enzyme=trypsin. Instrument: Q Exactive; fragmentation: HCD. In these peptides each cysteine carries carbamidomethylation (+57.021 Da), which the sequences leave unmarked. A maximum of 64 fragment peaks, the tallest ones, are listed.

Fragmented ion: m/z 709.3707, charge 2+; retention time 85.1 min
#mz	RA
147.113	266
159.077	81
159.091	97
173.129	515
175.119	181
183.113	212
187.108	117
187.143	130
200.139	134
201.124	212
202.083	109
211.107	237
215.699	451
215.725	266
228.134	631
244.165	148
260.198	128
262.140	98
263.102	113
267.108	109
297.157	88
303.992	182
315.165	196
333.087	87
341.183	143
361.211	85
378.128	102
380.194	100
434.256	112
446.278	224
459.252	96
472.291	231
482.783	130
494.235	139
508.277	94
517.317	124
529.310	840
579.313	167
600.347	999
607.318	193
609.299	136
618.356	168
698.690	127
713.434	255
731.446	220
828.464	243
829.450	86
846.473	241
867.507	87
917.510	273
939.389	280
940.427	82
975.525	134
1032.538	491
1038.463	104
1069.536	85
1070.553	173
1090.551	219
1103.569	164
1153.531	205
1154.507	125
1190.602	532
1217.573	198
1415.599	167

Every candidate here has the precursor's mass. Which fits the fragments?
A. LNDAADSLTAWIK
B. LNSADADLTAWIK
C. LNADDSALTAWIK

Final answer: B, LNSADADLTAWIK. Matched b and y ions stand at 8 for A, 14 for B and 8 for C.

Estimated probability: 0.99
Peaks accounted for:
y1 147.11
int. SA 159.08
Imm-W 159.09
a2 200.14
int. NS 202.08
b2-NH3 211.11
b2 228.13
y2 260.20
b3-H2O 297.16
b3 315.17
y3 446.28
y8(2+) 459.25
y4 517.32
y5-H2O 600.35
y5 618.36
y6-H2O 713.43
y6 731.45
y7-H2O 828.46
y7-NH3 829.45
y7 846.47
y8 917.51
y9 1032.54
y10 1103.57
y11 1190.60
Probable second peptide in the scan: EHINLGCDVDFDIAGPSIR/3 at m/z 710.01, with y1 175.12, b2 267.11, b3 380.19, y4 472.29, b4 494.24, y5 529.31, b5 607.32, y9 975.53, b9 1038.46, y10 1090.55, b12 1415.60